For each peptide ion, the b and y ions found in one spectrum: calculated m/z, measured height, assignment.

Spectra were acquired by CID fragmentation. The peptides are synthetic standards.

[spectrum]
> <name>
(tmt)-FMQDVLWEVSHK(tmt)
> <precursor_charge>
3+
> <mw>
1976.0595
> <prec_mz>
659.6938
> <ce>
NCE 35
(257.171, 118) (y2++)
(300.687, 274) (y3++)
(350.221, 274) (y4++)
(376.276, 1000) (y1)
(377.239, 196) (b1)
(507.782, 255) (y6++)
(508.279, 196) (b2)
(513.335, 726) (y2)
(564.324, 157) (y7++)
(600.367, 902) (y3)
(613.858, 569) (y8++)
(636.338, 588) (b3)
(671.372, 39) (y9++)
(699.435, 353) (y4)
(735.401, 98) (y10++)
(751.365, 294) (b4)
(800.921, 333) (y11++)
(828.478, 412) (y5)
(850.433, 490) (b5)
(963.517, 882) (b6)
(1014.557, 78) (y6)
(1149.596, 137) (b7)
(1278.639, 118) (b8)

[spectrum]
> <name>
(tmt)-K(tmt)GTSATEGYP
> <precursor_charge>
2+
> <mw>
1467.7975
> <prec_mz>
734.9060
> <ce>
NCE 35
(452.287, 20) (b5++)
(502.811, 30) (b6++)
(567.332, 160) (b7++)
(587.428, 20) (b1)
(595.843, 510) (b8++)
(677.374, 1000) (b9++)
(903.566, 10) (b5)
(1190.678, 20) (b8)
(1353.741, 10) (b9)

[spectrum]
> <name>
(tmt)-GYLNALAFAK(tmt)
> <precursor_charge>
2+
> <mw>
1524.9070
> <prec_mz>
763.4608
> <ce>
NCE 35
(287.192, 140) (b1)
(376.276, 680) (y1)
(425.273, 10) (y6++)
(447.313, 420) (y2)
(450.255, 380) (b2)
(538.837, 10) (y8++)
(563.339, 370) (b3)
(594.381, 710) (y3)
(620.369, 40) (y9++)
(665.418, 1000) (y4)
(677.382, 580) (b4)
(748.419, 720) (b5)
(778.502, 460) (y5)
(849.540, 360) (y6)
(861.503, 770) (b6)
(932.540, 770) (b7)
(963.582, 560) (y7)
(1076.667, 300) (y8)
(1079.609, 350) (b8)
(1150.646, 320) (b9)
(1239.730, 100) (y9)

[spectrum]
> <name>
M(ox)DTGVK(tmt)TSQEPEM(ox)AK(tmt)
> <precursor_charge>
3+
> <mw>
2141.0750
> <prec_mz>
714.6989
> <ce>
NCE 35
(263.070, 20) (b2)
(362.199, 10) (y4++)
(364.117, 10) (b3)
(376.276, 90) (y1)
(410.725, 370) (y5++)
(439.236, 10) (b6++)
(447.313, 110) (y2)
(475.247, 30) (y6++)
(489.760, 20) (b7++)
(520.207, 30) (b5)
(533.276, 30) (b8++)
(539.276, 20) (y7++)
(582.792, 20) (y8++)
(594.348, 80) (y3)
(597.305, 90) (b9++)
(633.316, 60) (y9++)
(661.827, 1000) (b10++)
(723.391, 20) (y4)
(774.874, 30) (b12++)
(811.945, 100) (y10++)
(820.444, 320) (y5)
(848.392, 60) (b13++)
(861.479, 30) (y11++)
(877.465, 40) (b6)
(883.911, 30) (b14++)
(889.990, 50) (y12++)
(940.514, 10) (y13++)
(949.486, 70) (y6)
(978.513, 20) (b7)
(998.027, 10) (y14++)
(1065.545, 20) (b8)
(1077.545, 30) (y7)
(1164.577, 10) (y8)
(1193.603, 30) (b9)
(1322.646, 110) (b10)

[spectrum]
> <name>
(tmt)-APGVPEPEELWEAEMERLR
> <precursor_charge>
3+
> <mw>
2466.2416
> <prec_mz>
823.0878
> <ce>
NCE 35
(288.203, 20) (y2)
(301.207, 130) (b1)
(352.697, 30) (y5++)
(444.304, 30) (y3)
(452.737, 80) (y7++)
(455.282, 50) (b3)
(554.350, 200) (b4)
(573.347, 10) (y4)
(610.298, 20) (y9++)
(651.403, 20) (b5)
(666.840, 90) (y10++)
(704.387, 30) (y5)
(731.361, 100) (y11++)
(780.445, 260) (b6)
(795.883, 30) (y12++)
(833.430, 10) (y6)
(844.409, 460) (y13++)
(877.498, 10) (b7)
(904.467, 40) (y7)
(957.457, 270) (y15++)
(1006.541, 40) (b8)
(1033.510, 20) (y8)
(1035.502, 50) (y17++)
(1084.028, 1000) (y18++)
(1090.530, 60) (b17++)
(1135.583, 50) (b9)
(1147.072, 50) (b18++)
(1219.589, 10) (y9)
(1248.667, 40) (b10)
(1332.673, 10) (y10)
(1563.789, 10) (b12)